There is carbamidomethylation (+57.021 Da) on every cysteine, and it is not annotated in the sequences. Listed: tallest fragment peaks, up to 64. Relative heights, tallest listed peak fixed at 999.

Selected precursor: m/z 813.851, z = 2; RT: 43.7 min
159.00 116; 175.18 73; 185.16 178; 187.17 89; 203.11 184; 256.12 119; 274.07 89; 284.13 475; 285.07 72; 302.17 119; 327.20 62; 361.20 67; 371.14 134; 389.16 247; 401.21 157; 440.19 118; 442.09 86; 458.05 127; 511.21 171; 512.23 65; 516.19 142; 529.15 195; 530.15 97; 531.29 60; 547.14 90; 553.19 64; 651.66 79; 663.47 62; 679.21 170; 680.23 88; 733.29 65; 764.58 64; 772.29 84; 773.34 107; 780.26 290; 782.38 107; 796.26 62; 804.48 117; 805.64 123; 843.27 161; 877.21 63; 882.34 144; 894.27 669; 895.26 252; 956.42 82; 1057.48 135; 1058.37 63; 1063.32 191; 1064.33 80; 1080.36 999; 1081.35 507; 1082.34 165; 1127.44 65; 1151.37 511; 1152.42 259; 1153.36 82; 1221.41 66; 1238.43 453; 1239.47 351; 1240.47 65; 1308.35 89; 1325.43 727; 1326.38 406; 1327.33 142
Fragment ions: {"y1 +R[Label:13C(6)15N(4)]": 185.16, "y3 +TD": 401.21, "y4 +D": 516.19, "y5 +Y": 679.21, "y6 +T": 780.26, "y7 +N": 894.27, "y8 +W": 1080.36, "y9 +A": 1151.37, "y10 +S": 1238.43, "y11 +S": 1325.43, "y11++": 663.47, "b2 +DS": 203.11, "b3 +V": 302.17, "b4 +S": 389.16, "b6 +SA": 547.14, "b7 +W": 733.29, "y7-NH3": 877.21, "y8-NH3": 1063.32, "y10-NH3": 1221.41, "b3-H2O": 284.13, "b4-H2O": 371.14, "b5-H2O": 458.05, "b6-H2O": 529.15, "a2": 175.18, "a3": 274.07, "a4": 361.20, "immonium W": 159.00, "y5 13C": 680.23, "y7 13C": 895.26, "y8-NH3 13C": 1064.33, "y8 13C": 1081.35, "y9 13C": 1152.42, "y10 13C": 1239.47, "y11 13C": 1326.38}
Putative peptide: DSVSSAWNTYDTDR[Label:13C(6)15N(4)]
Est. probability: 0.99
Alternatives: -
Modifications: a heavy SILAC label on R14; Elemental formula: C61[13C]6H97N15[15N]4O28; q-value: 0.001; Stretches of unproven order: D1-S2, T12-D13

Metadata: The sample is from Sus scrofa domesticus. Sample conditions: material: articular cartilage explant; medium: SILAC DMEM with 10% dialyzed FBS, heavy arginine and lysine. Peptides were produced with trypsin as the protease. The peptide ions were fragmented by HCD; the mass spectrometer was Orbitrap Fusion Lumos. Fragment tolerance: 0.5 m/z.